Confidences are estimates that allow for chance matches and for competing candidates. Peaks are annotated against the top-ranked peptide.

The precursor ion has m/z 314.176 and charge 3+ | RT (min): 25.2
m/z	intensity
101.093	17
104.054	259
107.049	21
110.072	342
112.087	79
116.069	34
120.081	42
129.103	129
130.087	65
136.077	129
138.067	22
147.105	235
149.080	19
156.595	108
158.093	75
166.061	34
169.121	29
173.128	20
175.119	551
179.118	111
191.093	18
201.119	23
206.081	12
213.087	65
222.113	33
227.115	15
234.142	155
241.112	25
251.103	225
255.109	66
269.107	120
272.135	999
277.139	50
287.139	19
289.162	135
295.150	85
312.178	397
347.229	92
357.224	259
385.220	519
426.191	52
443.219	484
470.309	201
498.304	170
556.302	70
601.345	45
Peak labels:
175.119  y_1 +R
312.178  y_2 +H
156.595  y_2++
443.219  y_3 +M
222.113  y_3++
556.302  y_4 +L
272.135  b_2 +RD
385.220  b_3 +I
498.304  b_4 +L
158.093  y_1-NH3
295.150  y_2-NH3
426.191  y_3-NH3
255.109  b_2-NH3
357.224  a_3
470.309  a_4
241.112  MH-CO internal
269.107  MH internal
104.054  imm(M)
110.072  imm(H)
112.087  imm(R-NH3)
Potential peptides: {"RDILMHR": 0.99}
Mods: none; Matched intensity: 74%; Bonds covered: 5 of 6; Precursor neutral mass: 939.506 Da

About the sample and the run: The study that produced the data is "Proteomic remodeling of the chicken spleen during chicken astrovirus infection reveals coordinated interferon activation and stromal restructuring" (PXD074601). The analysed material came from Gallus gallus. Sample conditions: strain: specific-pathogen-free White Leghorn; material: spleen; time: 4 days post-infection. Digestion protease: trypsin. These spectra were measured on Q Exactive.